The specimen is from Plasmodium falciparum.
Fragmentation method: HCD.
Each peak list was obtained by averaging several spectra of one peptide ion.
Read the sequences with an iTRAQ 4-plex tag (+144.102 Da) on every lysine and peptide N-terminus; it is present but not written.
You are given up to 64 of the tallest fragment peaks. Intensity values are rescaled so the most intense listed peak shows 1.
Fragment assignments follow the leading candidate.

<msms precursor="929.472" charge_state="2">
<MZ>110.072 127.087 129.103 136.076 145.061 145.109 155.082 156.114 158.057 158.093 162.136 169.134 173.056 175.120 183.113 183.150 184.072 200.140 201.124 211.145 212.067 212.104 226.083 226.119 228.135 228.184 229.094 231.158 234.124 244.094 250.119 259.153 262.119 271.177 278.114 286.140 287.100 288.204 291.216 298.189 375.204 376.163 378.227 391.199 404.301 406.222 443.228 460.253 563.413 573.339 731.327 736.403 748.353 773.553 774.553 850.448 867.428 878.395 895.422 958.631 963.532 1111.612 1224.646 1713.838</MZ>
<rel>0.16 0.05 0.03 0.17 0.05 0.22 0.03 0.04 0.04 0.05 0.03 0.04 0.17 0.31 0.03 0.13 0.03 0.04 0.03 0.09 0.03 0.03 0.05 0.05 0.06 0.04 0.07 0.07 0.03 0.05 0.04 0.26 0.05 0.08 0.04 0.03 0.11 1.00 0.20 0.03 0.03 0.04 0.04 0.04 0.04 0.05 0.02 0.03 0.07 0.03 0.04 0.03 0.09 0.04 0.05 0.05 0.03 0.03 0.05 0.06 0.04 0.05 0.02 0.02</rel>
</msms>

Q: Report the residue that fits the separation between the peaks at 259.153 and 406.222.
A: Here the gap is 147.069, a match for phenylalanine (F) with its residue mass of 147.068.

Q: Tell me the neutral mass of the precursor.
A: Applying (m/z − 1.00728) × 2 yields 1856.929 Da.

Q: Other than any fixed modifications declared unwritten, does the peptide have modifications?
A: No reportable modification.

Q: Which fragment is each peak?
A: y(1) +R = 175.120 | y(2) +I = 288.204 | y(4) +GD = 460.253 | y(5) +I = 573.339 | y(6) +Y = 736.403 | y(7) +N = 850.448 | y(8) +I = 963.532 | y(10) +NF = 1224.646 | b(1) +N = 259.153 | b(2) +F = 406.222 | b(5) +NNN = 748.353 | b(6) +F = 895.422 | y(1)-NH3 = 158.093 | y(2)-NH3 = 271.177 | y(4)-NH3 = 443.228 | b(5)-NH3 = 731.327 | b(6)-NH3 = 878.395 | a(1) = 231.158 | a(2) = 378.227 | a(6) = 867.428 | int GD-CO = 145.061 | int GD = 173.056 | int IN-CO = 200.140 | int IN = 228.135 | int NN = 229.094 | int FN-CO = 234.124 | int NY-CO = 250.119 | int FN = 262.119 | int NY = 278.114 | int IGD = 286.140 | int NFI = 375.204 | int FNN = 376.163 | int INY = 391.199 | imm(Y) = 136.076 | cleaved tag = 145.109

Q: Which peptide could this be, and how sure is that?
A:
  NFNNNFINYIGDIR (0.99)

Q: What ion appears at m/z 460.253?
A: m/z: 460.253 | Ion: y(4) | Description: the last 4 residues (GDIR), charge 1+

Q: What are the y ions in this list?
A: y1, y2, y4, y5, y6, y7, y8 and y10.

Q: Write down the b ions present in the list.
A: b1, b2, b5 and b6.